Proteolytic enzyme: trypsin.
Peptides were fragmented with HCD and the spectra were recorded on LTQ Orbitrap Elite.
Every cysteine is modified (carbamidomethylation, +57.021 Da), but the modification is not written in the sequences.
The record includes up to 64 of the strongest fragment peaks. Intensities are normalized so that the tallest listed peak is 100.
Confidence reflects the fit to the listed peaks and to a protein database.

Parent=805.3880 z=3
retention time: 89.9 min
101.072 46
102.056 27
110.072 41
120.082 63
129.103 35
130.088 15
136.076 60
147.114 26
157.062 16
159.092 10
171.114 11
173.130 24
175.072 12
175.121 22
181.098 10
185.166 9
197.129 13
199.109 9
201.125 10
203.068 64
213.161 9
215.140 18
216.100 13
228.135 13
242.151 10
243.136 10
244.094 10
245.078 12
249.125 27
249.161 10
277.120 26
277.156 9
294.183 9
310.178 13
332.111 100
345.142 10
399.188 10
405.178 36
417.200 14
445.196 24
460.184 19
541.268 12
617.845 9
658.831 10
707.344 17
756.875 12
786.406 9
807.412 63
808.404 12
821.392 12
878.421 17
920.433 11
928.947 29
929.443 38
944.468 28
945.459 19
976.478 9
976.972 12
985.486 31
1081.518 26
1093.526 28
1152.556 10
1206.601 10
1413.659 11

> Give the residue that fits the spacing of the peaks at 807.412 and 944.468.
Measured gap 137.056 versus residue mass 137.059: a match to histidine (H).

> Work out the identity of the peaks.
E immonium 102.056, H immonium 110.072, F immonium 120.082, a2 175.072, y1 175.121, int LT-H2O 197.129, b2 203.068, int LT 215.140, int TN 216.100, int EI 243.136, int NE 244.094, int DE 245.078, b3 332.111, int TNE 345.142, a4 417.200, b4 445.196, y9++ 541.268, y12++ 707.344, y13++ 756.875, y7 807.412, y14++ 821.392, y15++ 878.421, y16-NH3++ 920.433, y16++ 928.947, y16++ 13C 929.443, y8 944.468, y17-H2O++ 976.478, y17-NH3++ 976.972, y17++ 985.486, y9 1081.518, y10 1152.556

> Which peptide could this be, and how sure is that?
1. SDEILTNEVFNAHHSETAMLR (high)

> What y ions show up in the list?
y1, y7, y8, y9, y10, y12, y13, y14, y15, y16 and y17.